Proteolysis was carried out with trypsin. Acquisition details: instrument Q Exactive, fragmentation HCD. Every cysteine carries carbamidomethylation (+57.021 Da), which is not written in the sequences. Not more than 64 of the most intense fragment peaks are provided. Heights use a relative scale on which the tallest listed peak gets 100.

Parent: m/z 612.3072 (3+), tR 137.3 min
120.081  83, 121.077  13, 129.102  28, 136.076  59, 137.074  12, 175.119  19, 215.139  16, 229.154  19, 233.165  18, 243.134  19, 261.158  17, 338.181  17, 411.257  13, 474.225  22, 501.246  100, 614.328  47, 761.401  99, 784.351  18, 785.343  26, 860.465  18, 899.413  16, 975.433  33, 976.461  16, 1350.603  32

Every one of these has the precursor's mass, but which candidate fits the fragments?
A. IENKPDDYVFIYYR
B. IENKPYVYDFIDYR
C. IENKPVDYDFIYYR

A, IENKPDDYVFIYYR. b and y ions that find a matching peak: 8 for A, 3 for B and 6 for C.

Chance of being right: 0.99
Fragment assignments: y1 = 175.119, y2 = 338.181, y3 = 501.246, y4 = 614.328, y5 = 761.401, y6 = 860.465, b2 = 243.134, b8 = 975.433, a2 = 215.139, int FI-CO = 233.165, int FI = 261.158, imm(F) = 120.081, imm(Y) = 136.076